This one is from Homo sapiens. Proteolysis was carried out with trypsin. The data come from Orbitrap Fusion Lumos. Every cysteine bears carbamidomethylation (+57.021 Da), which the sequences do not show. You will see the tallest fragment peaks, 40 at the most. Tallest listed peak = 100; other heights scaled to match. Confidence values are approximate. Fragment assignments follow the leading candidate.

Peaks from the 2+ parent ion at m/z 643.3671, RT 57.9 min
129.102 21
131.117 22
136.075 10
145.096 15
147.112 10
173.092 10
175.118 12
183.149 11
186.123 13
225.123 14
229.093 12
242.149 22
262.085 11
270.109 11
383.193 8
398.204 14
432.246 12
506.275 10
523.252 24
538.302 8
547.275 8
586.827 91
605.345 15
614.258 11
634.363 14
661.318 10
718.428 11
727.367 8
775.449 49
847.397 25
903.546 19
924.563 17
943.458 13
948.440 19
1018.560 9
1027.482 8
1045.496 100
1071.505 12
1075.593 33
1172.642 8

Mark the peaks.
y11++ 586.83 | y7+ 775.45 | y10+ 1075.59 | y8+ 903.55 | y5+ 605.35 | int(PGDK) 398.20 | precursor-H2O++ 634.36 | y1+ 175.12 | int(PGD) 270.11 | y6+ 718.43 | a2+ 183.15 | y4+ 506.28 | y11+ 1172.64 | b4+ 383.19 | y10++ 538.30

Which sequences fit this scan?
LPGDKGLVLMSR
Confidence in the match: 99%
Close rivals: none
Probable second peptide in the scan: LQPTWNDLGDK (2+), giving y1+ 147.11 | b2+ 242.15 | y4+ 432.25 | y5+ 547.28 | y6+ 661.32 | y7+ 847.40 | y8+ 948.44 | y9+ 1045.50